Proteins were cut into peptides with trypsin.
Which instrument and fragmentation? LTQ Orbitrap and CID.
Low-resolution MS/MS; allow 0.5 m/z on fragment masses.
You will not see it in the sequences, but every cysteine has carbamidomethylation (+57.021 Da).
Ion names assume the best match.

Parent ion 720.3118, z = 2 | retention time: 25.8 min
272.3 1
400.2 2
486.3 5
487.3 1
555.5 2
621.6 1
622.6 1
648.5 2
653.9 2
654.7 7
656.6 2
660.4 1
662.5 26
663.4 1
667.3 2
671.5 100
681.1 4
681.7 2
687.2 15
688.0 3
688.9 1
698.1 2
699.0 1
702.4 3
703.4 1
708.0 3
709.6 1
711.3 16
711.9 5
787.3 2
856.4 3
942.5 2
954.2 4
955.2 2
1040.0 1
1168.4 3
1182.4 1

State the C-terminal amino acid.
Residue: arginine (R).

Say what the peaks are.
954.2 -> y7, 486.3 -> b4, 1168.4 -> b9, 856.4 -> y7-98, 942.5 -> b8-98, 671.5 -> prec-98^2, 711.3 -> prec-18^2, 487.3 -> b4 M+1, 955.2 -> y7 M+1

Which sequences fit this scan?
RTLDS[+79.9663]EEEQPR (confidence 99%)

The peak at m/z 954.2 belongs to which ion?
m/z 954.2 is assigned as y7, that is, the last 7 residues (SEEEQPR), charge 1+.

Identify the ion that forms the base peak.
Identity of m/z 671.5: prec-98^2 - the whole peptide after loss of phosphoric acid.